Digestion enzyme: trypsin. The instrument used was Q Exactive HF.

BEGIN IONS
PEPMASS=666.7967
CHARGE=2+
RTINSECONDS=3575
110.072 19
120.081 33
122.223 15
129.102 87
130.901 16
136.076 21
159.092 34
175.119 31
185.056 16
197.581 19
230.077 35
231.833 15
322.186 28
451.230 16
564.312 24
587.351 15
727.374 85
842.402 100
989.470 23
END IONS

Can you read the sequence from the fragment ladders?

The 2+ precursor ion, m/z 666.7967, has neutral mass 1331.579 Da.

y ladder, read from the C-terminal end, beginning with water plus a proton (19.018):
y1 175.119: +156.101 = R
y2 322.186: +147.067 = F
y3 451.230: +129.044 = E
y4 564.312: +113.082 = L/I
y5 727.374: +163.062 = Y
y6 842.402: +115.028 = D
y7 989.470: +147.068 = F
Last y ion to MH+: 343.12 = an open gap

Sequence with mass gaps: [343.12 Da]FDYLEFR. Each L may be isoleucine.

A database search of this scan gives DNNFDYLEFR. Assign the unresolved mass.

DNN weighs 343.113, for the gap of 343.12.
The whole peptide comes to 1331.578 Da, against 1331.579 measured.

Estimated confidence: 0.99
Annotated peaks:
175.119 → y1 +R
322.186 → y2 +F
451.230 → y3 +E
564.312 → y4 +L
727.374 → y5 +Y
842.402 → y6 +D
989.470 → y7 +F
230.077 → b2 +DN
120.081 → F immonium
136.076 → Y immonium